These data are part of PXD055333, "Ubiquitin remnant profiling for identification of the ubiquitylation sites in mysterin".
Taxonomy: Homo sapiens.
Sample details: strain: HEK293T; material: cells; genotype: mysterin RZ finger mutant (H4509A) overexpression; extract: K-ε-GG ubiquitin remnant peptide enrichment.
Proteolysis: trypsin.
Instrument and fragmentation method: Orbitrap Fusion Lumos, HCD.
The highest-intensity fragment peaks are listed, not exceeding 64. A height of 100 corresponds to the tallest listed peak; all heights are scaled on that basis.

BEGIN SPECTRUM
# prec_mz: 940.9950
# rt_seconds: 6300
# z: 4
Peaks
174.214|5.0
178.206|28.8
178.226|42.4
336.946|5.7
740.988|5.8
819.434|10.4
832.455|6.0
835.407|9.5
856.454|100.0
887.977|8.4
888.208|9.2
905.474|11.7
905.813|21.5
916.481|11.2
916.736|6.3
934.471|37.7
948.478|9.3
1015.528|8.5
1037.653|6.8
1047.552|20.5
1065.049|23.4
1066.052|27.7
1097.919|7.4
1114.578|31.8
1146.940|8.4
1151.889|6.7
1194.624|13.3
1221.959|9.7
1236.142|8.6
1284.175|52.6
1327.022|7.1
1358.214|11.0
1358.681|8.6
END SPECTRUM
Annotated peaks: b7 = 819.43; y14²⁺ = 856.45; b21³⁺ = 905.47; b21³⁺+i = 905.81; b8 = 934.47; b9 = 1047.55; y17²⁺ = 1065.05; y18²⁺ = 1114.58; b10 = 1194.62; y20²⁺ = 1284.18
Interpretation: VPQFSFLDIFPK[GG]VTC[Carbamidomethyl]RPPK[GG]EVIDMELSALR
Probability: 40%
Observed mass: 3759.951 Da